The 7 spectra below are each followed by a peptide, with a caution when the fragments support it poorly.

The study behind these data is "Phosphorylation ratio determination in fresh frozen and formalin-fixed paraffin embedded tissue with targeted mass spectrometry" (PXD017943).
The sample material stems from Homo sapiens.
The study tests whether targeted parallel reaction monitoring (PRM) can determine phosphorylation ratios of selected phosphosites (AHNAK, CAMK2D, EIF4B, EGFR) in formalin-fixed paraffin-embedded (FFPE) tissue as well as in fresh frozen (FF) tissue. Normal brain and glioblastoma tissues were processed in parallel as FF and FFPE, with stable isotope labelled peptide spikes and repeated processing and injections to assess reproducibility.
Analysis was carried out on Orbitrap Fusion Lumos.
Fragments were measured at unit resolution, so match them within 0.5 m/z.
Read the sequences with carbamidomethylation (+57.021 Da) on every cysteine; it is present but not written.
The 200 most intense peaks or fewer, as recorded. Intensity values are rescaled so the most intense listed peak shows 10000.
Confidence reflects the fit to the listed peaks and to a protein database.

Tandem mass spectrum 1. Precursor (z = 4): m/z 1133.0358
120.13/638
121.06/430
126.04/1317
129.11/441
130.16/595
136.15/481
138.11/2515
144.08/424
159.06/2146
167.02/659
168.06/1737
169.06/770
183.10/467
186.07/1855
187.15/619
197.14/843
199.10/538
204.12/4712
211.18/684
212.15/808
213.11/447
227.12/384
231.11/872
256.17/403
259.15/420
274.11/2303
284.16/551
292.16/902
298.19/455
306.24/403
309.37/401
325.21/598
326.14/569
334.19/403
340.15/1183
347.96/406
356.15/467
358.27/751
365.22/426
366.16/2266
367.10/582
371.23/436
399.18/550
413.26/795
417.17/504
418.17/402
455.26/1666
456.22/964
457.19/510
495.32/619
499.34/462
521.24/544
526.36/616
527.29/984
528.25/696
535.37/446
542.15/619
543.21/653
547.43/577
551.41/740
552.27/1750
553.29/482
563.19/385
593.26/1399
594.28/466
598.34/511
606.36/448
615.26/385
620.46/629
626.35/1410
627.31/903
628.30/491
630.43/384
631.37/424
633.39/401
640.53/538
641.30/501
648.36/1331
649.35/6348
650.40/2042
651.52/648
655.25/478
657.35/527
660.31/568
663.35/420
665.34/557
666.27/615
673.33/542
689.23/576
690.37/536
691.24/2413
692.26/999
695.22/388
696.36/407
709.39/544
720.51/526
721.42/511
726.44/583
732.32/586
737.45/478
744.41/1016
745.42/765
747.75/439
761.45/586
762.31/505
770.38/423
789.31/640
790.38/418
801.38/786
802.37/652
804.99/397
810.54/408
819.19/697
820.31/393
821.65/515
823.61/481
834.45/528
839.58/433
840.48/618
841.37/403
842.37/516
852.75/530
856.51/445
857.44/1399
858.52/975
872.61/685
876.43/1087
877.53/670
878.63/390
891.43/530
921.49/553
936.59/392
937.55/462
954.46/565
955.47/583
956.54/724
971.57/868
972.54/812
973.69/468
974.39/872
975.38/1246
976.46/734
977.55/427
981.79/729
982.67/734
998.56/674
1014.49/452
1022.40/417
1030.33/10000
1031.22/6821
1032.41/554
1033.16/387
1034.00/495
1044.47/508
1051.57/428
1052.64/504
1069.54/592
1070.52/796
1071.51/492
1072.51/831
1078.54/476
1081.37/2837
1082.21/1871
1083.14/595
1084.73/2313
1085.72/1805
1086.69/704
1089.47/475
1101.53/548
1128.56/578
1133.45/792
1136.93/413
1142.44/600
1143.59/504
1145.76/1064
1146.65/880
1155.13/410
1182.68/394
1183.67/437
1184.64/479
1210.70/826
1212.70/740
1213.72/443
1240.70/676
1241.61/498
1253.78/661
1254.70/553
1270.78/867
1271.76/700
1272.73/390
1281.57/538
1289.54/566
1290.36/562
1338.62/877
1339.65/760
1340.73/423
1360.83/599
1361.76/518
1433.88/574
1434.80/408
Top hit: no reliable match

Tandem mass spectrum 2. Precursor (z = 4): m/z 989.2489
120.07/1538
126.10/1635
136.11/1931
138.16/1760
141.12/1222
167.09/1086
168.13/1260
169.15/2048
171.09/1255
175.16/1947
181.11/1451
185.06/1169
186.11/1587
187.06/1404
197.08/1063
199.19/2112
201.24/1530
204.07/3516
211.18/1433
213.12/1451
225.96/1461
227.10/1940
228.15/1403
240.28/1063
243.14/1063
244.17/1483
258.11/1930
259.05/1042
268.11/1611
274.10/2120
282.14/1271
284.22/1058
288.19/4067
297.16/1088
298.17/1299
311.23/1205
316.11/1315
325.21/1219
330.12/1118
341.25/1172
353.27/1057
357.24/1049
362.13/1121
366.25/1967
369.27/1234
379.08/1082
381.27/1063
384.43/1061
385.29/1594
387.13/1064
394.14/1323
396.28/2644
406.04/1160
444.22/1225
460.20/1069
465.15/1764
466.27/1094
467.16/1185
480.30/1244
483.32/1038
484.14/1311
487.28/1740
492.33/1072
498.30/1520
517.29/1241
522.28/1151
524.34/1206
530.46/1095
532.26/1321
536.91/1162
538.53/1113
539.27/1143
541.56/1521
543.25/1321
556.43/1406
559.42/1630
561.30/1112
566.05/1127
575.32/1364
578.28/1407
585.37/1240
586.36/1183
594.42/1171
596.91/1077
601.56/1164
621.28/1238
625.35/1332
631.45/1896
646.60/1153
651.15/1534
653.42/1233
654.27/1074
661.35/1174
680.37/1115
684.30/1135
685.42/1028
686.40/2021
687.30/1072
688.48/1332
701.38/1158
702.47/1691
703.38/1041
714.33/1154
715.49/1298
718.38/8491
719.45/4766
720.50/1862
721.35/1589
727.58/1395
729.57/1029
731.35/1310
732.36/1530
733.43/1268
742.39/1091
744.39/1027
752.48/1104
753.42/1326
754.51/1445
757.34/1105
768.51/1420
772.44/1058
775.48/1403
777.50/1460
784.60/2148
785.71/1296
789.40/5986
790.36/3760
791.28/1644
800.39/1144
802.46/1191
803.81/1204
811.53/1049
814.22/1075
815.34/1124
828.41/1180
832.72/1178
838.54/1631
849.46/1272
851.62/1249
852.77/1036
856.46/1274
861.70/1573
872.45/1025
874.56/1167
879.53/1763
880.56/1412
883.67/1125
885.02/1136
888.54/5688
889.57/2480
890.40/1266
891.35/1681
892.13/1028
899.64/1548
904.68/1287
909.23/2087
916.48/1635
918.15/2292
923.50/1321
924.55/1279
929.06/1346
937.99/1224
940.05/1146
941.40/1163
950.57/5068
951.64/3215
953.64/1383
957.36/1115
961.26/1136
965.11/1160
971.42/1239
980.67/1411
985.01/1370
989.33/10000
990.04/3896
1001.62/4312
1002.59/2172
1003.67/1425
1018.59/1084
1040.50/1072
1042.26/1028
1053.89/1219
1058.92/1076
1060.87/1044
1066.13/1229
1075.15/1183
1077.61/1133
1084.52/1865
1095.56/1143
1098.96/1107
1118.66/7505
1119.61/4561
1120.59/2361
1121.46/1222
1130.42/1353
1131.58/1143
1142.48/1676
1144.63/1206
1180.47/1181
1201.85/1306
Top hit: none found

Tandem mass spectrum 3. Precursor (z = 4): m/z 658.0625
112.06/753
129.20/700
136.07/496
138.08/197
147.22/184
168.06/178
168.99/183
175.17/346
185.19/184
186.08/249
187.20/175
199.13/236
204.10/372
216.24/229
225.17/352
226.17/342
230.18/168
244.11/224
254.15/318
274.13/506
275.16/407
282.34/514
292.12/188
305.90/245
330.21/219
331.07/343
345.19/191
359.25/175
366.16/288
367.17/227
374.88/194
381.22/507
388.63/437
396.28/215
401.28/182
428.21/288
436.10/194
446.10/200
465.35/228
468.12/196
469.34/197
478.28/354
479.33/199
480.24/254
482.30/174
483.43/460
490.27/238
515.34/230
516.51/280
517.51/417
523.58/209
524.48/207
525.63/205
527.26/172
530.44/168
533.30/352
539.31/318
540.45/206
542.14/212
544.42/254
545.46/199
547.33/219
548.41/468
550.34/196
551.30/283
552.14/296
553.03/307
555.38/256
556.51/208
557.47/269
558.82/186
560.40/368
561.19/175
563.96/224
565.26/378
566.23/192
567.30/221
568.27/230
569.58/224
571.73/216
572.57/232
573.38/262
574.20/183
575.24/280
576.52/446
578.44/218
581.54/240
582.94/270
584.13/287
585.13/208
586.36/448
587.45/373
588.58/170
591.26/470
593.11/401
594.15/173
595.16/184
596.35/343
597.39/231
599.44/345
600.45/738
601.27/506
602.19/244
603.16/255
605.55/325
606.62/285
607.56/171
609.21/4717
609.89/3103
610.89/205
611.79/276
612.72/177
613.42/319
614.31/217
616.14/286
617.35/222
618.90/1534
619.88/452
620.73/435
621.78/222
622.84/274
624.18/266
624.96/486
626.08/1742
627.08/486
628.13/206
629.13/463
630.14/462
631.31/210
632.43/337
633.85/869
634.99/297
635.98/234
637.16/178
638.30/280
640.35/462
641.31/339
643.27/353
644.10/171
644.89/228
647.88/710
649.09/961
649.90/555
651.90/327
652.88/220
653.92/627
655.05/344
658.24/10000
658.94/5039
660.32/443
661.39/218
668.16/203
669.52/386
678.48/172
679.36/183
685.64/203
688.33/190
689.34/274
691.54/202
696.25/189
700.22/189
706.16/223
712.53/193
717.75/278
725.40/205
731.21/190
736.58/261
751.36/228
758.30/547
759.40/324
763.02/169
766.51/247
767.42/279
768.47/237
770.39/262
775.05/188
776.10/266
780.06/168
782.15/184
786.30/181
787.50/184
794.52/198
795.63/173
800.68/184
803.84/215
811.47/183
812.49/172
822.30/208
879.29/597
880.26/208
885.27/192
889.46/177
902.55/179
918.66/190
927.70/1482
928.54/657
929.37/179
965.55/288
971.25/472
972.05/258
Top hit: HSSS[Phospho]PLSPGGPTHLTKPTTTSSSER
Confidence in the match: 65%
Lower-ranked matches: HSS[Phospho]SPLSPGGPTHLTKPTTTSSSER, probability 20%; HSSSPLS[Phospho]PGGPTHLTKPTTTSSSER, probability 10%; HS[Phospho]SSPLSPGGPTHLTKPTTTSSSER, probability 5%
Explained peaks for the leading candidate:
175.17 → y1 +R
565.26 → y5
483.43 → y9^2
879.29 → y17^2
927.70 → y18^2 +P
618.90 → y18^3
971.25 → y19^2 +S
647.88 → y19^3
593.11 → b12^2
381.22 → b4-H3PO4
591.26 → b6-H3PO4
758.30 → b7-H2O
669.52 → b14-H3PO4^2
633.85 → p-H3PO4^4
759.40 → b7-H2O isotope

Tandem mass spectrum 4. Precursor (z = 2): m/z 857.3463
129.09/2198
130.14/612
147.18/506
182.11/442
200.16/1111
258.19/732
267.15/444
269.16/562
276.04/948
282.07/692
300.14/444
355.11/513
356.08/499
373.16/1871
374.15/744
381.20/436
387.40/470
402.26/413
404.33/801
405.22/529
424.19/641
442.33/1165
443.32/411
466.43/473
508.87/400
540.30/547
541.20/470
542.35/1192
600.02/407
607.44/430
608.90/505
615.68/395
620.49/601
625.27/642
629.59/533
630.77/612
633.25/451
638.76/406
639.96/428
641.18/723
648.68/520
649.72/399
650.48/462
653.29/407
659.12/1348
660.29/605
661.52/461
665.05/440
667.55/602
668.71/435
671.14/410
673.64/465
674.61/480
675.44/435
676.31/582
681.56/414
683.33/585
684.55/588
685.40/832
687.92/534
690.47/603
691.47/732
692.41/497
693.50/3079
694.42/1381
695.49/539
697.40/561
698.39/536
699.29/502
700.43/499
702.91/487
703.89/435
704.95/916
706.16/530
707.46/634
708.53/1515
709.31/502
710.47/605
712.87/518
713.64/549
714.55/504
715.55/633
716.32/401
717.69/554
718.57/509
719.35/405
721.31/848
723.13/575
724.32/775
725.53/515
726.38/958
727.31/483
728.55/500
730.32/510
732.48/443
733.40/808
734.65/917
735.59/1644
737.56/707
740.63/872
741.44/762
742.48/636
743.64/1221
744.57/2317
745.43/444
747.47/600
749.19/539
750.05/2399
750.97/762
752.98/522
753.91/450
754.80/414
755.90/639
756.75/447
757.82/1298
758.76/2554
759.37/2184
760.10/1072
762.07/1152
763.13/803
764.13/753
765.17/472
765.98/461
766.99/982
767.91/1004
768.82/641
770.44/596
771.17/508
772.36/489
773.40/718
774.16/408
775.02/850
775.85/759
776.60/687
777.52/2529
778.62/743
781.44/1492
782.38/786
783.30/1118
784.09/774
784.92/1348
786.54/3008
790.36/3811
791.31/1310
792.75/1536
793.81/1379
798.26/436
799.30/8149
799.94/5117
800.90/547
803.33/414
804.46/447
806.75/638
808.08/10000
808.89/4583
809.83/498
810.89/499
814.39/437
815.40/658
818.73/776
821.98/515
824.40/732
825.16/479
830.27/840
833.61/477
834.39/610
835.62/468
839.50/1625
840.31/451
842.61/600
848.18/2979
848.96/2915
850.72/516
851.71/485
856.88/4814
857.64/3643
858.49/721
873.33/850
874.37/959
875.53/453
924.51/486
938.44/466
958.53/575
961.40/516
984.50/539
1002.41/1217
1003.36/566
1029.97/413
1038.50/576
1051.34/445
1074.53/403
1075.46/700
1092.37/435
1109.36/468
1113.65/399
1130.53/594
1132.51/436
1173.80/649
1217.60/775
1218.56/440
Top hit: ETS[Phospho]VSKEDTDHEEK
Confidence in the match: 70%
Lower-ranked matches: ETSVS[Phospho]KEDTDHEEK, probability 20%; ET[Phospho]SVSKEDTDHEEK, probability 10%
Explained peaks for the leading candidate:
147.18 → y1 +K
276.04 → y2 +E
542.35 → y4 +HE
873.33 → y7 +DTD
1002.41 → y8 +E
1130.53 → y9 +K
1217.60 → y10 +S
659.12 → y11^2 +V
792.75 → y13^2 +TS[Phospho]
129.09 → y1-H2O
693.50 → y12-H3PO4^2
300.14 → b3-H3PO4
1074.53 → b10-H3PO4
735.59 → b13-H3PO4^2
808.08 → p-H3PO4^2
848.18 → p-H2O^2
1003.36 → y8 isotope
1218.56 → y10 isotope

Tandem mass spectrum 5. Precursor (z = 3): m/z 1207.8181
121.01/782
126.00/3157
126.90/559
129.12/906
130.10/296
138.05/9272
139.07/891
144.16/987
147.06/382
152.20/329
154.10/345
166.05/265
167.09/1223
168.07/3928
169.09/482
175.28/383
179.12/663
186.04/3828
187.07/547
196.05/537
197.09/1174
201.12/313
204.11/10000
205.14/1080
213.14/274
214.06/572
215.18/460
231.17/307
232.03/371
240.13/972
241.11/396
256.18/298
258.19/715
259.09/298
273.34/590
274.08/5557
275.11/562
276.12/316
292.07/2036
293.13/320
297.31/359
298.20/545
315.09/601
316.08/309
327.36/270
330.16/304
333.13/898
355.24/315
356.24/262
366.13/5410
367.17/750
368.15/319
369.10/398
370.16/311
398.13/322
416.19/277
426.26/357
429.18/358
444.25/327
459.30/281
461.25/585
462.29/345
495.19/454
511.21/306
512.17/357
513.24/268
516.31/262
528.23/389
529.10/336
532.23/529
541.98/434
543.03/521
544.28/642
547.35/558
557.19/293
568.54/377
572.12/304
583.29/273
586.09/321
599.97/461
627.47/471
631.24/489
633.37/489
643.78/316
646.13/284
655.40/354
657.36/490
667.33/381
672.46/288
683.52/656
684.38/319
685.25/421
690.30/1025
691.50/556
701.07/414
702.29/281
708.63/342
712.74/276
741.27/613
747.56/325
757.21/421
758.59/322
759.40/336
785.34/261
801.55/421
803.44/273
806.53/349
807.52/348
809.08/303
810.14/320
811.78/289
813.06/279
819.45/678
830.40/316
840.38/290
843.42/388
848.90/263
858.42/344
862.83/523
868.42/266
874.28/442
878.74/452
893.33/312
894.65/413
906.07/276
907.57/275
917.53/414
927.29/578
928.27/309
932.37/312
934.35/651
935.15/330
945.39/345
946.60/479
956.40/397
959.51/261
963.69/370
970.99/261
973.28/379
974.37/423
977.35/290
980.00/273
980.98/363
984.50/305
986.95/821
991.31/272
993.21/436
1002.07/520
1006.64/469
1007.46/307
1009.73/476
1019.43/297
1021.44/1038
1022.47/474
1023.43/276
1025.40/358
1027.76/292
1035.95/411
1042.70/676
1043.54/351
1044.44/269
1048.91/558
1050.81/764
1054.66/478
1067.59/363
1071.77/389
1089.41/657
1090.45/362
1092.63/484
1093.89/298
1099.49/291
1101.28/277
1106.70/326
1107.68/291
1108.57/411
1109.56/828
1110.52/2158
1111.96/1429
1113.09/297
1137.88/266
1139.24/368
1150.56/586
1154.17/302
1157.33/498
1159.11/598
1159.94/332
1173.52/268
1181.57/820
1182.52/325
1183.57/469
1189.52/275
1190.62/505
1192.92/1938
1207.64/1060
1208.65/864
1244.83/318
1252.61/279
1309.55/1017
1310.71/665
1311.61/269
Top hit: KEGGGDSSASS[Phospho]PTEEEQEQGEIGACSDEGTAQEGK
Confidence in the match: 30%
Lower-ranked matches: KEGGGDSS[Phospho]ASSPTEEEQEQGEIGACSDEGTAQEGK, probability 30%; KEGGGDSSAS[Phospho]SPTEEEQEQGEIGACSDEGTAQEGK, probability 15%; KEGGGDSSASSPT[Phospho]EEEQEQGEIGACSDEGTAQEGK, probability 15%
Explained peaks for the leading candidate:
147.06 → y1 +K
204.11 → y2 +G
333.13 → y3 +E
167.09 → y3^2
461.25 → y4 +Q
532.23 → y5 +A
633.37 → y6 +T
690.30 → y7 +G
819.45 → y8 +E
1021.44 → y10 +SD
1181.57 → y11 +C
1309.55 → y13 +GA
258.19 → b2 +KE
429.18 → b5 +GGG
544.28 → b6 +D
631.24 → b7 +S
129.12 → y1-H2O
186.04 → y2-H2O
240.13 → b2-H2O
945.39 → b11-H3PO4
986.95 → b20-H3PO4^2
1022.47 → y10 isotope
1182.52 → y11 isotope
1310.71 → y13 isotope

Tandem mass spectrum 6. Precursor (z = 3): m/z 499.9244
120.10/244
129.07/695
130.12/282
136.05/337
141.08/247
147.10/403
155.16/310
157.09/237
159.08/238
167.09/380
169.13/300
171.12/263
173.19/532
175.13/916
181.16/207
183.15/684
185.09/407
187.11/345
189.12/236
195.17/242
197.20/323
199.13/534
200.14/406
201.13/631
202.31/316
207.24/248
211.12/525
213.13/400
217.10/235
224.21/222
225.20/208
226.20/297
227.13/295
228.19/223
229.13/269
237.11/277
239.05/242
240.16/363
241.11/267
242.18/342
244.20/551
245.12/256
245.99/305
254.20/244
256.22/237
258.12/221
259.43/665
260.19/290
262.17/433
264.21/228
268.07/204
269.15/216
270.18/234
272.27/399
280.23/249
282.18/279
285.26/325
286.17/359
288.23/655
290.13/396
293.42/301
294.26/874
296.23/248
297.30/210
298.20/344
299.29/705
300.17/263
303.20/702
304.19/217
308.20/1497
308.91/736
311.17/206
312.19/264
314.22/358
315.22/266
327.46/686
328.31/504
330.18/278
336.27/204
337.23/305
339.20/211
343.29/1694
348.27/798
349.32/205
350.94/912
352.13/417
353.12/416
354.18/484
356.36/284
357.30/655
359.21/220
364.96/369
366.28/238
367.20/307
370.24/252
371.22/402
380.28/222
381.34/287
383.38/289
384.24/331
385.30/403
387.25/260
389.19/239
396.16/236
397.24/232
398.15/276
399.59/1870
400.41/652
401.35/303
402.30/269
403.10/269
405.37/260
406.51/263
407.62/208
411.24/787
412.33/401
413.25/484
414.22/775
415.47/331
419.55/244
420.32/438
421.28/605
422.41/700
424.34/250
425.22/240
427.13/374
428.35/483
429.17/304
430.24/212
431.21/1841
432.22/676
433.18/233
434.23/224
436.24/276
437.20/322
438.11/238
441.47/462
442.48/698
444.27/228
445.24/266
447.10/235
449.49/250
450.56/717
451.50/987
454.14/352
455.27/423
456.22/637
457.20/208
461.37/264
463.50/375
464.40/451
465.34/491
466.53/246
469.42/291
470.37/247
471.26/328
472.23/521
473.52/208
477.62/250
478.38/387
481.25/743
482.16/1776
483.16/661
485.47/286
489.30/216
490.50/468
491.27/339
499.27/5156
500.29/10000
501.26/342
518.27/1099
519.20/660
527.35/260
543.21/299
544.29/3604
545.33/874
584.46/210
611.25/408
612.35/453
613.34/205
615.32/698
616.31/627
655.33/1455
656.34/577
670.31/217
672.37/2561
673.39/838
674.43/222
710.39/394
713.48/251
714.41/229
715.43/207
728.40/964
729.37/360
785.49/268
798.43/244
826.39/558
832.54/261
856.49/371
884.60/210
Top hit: TLHS[Phospho]PPLQLQQR
Confidence in the match: 90%
Lower-ranked matches: T[Phospho]LHSPPLQLQQR, probability 5%
Explained peaks for the leading candidate:
175.13 → y1 +R
303.20 → y2 +Q
431.21 → y3 +Q
544.29 → y4 +L
672.37 → y5 +Q
785.49 → y6 +L
490.50 → y8^2 +PP
357.30 → b6^2
826.39 → b7 +L
518.27 → b5-H3PO4
308.20 → b6-H3PO4^2
187.11 → a2
432.22 → y3 isotope
545.33 → y4 isotope
673.39 → y5 isotope

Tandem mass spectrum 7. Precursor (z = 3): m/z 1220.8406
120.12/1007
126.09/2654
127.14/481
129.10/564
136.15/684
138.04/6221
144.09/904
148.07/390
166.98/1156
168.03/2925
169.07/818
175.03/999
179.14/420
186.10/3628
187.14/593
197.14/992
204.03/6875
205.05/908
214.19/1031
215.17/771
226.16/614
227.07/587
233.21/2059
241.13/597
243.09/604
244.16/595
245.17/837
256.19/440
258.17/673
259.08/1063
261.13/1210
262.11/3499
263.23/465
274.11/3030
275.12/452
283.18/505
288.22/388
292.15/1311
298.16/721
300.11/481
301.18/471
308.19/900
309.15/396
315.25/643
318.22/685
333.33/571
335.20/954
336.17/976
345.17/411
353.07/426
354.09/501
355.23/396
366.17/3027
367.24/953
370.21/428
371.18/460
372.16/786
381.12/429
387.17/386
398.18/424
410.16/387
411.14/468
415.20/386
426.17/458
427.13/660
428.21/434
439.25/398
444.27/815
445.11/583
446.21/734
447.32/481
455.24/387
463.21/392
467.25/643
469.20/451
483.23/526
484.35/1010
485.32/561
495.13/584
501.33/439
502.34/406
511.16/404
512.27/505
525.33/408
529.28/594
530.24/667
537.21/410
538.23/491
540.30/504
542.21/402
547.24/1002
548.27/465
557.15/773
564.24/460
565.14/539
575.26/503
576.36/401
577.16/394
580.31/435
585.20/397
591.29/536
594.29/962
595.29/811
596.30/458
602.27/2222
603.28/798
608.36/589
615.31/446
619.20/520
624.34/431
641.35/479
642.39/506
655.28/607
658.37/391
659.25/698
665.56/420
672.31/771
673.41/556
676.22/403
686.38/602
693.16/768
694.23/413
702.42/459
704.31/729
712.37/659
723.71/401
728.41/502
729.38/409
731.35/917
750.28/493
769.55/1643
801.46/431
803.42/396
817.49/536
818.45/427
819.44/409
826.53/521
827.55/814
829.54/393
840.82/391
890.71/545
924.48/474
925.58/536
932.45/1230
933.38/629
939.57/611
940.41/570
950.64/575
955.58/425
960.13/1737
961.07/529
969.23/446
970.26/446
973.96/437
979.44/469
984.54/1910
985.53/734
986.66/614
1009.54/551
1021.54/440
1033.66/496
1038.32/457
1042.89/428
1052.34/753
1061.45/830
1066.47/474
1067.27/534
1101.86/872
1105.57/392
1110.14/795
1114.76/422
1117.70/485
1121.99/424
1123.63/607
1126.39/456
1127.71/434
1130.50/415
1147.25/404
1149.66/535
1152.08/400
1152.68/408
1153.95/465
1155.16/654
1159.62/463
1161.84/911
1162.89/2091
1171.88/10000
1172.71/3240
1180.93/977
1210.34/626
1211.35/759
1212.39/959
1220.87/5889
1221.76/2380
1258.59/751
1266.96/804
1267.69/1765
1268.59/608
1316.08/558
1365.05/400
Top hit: LFGQEELDPDSLS[Phospho]DAS[Phospho]GSDGGRGPEPGVEPQDSR
Confidence in the match: 35%
Lower-ranked matches: LFGQEELDPDSLS[Phospho]DASGS[Phospho]DGGRGPEPGVEPQDSR, probability 25%; LFGQEELDPDS[Phospho]LSDAS[Phospho]GSDGGRGPEPGVEPQDSR, probability 20%; LFGQEELDPDS[Phospho]LSDASGS[Phospho]DGGRGPEPGVEPQDSR, probability 10%
Explained peaks for the leading candidate:
175.03 → y1 +R
262.11 → y2 +S
602.27 → y5 +PQD
731.35 → y6 +E
366.17 → y6^2
444.27 → y8^2 +GV
984.54 → y9 +P
769.55 → y15^2
261.13 → b2 +LF
318.22 → b3 +G
446.21 → b4 +Q
575.26 → b5 +E
704.31 → b6 +E
817.49 → b7 +L
932.45 → b8 +D
245.17 → y2-NH3
233.21 → a2
547.24 → a5
1267.69 → y12 or y25-H3PO4^2
120.12 → immonium F
603.28 → y5 isotope
985.53 → y9 isotope